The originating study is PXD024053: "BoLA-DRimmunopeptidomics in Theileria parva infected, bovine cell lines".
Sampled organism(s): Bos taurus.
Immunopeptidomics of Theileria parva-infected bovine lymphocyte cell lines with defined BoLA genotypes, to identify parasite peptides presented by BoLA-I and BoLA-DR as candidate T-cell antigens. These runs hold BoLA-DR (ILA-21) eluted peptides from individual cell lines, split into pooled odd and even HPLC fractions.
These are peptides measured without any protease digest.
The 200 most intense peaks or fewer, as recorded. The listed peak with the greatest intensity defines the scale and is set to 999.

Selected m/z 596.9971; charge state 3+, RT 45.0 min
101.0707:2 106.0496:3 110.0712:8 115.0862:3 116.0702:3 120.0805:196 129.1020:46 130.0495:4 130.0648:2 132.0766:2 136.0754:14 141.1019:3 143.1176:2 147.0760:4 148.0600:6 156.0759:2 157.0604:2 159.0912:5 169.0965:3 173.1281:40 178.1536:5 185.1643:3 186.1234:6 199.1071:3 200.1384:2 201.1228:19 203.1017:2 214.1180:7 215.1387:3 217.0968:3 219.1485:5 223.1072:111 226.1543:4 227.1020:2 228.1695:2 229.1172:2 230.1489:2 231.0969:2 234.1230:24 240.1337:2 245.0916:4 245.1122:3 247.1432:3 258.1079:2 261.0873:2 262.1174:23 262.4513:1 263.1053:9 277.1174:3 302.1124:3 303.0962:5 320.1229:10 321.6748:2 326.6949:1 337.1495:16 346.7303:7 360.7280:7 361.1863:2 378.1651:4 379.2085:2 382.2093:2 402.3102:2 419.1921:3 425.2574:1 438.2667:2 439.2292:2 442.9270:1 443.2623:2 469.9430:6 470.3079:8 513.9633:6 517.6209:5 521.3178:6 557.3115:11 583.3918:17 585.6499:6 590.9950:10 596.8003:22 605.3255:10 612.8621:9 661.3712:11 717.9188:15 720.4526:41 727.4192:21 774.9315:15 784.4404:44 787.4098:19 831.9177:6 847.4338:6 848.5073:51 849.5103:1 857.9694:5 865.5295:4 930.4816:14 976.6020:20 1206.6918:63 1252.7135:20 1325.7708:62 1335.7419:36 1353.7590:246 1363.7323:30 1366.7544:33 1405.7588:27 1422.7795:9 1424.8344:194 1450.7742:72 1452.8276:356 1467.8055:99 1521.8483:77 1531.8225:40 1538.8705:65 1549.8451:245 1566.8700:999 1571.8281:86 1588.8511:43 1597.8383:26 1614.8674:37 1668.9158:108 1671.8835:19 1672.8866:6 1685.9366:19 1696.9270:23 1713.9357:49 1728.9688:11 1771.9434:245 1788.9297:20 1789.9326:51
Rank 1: TVLRIHQKTEFVNFG
Confidence: confident, 99%
Close rivals: none found
Modifications: none
Elemental formula: C82H129N23O22
Explained intensity: 70%
Bond coverage: 11 of 14
Protein: Beta-1,3-galactosyl-O-glycosyl-glycoprotein beta-1,6-N-acetylglucosaminyltransferase (GCNT1, Q92180)
Location: 30-44
Fragment matches:
y2 223.1072
y3 337.1495
y13 1588.8511
b2 201.1228
b4 470.3079
b5 583.3918
b6 720.4526
b6²⁺ 360.7280
b7 848.5073
b8 976.6020
b10 1206.6918
b11 1353.7590
b12 1452.8276
b13 1566.8700
b14 1713.9357
y3-NH3 320.1229
y4-NH3 419.1921
y13-NH3 1571.8281
b11-H2O 1335.7419
b12-H2O²⁺ 717.9188
b13-NH3 1549.8451
b13-H2O²⁺ 774.9315
a2 173.1281
a11 1325.7708
a12 1424.8344
a13 1538.8705
a14 1685.9366
precursor-H2O³⁺ 590.9950
int VN-CO 186.1234
int TE-CO 203.1017
int VN 214.1180
int FV-CO 219.1485
int KT 230.1489
int TE 231.0969
int NF-CO 234.1230
int FV 247.1432
int NF 262.1174
int EF 277.1174
int FVN 361.1863
int TEF 378.1651
int IHQ 379.2085
immonium Q 101.0707
immonium H 110.0712
immonium F 120.0805
b7 13C 849.5103